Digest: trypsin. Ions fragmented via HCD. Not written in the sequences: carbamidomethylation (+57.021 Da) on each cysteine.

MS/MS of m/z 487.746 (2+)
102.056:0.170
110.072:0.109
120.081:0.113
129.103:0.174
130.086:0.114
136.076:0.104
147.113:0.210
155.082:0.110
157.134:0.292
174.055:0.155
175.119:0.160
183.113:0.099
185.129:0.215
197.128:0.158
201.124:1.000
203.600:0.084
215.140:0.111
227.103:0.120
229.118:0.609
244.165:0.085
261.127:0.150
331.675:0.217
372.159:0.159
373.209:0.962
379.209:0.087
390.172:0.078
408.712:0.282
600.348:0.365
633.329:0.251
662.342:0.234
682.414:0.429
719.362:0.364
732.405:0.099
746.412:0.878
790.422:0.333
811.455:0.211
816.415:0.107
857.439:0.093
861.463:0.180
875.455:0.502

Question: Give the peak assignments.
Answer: 175.119 [y1 +R], 379.209 [y3 +GF], 662.342 [y5 +PW], 331.675 [y5++], 719.362 [y6 +G], 816.415 [y7 +P], 408.712 [y7++], 120.081 [imm(F)]

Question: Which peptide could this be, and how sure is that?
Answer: TGPGPWGFR (confident)

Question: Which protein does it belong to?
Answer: LIM domain-binding protein 3 (LDB3, O75112), residues 8 to 16.